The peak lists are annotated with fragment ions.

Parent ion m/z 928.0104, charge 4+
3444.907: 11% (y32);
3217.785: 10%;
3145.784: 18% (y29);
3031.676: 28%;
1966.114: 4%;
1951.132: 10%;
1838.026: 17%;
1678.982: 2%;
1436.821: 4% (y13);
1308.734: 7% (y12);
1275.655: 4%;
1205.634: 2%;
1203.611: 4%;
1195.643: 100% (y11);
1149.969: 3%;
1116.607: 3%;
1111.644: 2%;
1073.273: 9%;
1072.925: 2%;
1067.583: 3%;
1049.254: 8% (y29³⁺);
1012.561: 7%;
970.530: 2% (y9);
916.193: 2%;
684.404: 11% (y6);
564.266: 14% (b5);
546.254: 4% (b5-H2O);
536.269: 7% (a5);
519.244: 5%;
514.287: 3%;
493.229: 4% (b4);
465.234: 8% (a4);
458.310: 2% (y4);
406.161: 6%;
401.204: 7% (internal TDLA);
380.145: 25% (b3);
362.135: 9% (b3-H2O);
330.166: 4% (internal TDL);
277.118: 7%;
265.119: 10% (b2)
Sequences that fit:
1) YTDLALGTEVRVPTLDGTEKLKIPQGTQPEGLLR (90%)
Modified residues: none | Elemental formula: C164H274N44O53 | Precursor error: +0.7 ppm | Bonds covered: 10 of 33 | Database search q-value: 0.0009 | Source protein: Chaperone protein DnaJ (dnaJ-2, A0A060HJC0) | Protein's organism: Nitrososphaera viennensis | Measured neutral mass: 3708.012 Da

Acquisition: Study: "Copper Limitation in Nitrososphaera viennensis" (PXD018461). Species sampled: Nitrososphaera viennensis EN76. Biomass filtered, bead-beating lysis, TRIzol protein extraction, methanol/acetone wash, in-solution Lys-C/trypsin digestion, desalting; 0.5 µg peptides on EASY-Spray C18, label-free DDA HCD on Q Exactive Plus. Sample details: strain: EN76; material: cells; treatment: copper limitation (TETA chelator); time: 13 days; extract: TRIzol protein extract. Protease for the digest: trypsin. Acquisition instrument: Q Exactive Plus. The peak lists were processed by MaxQuant, which moves fragments of known charge to their 1+ m/z.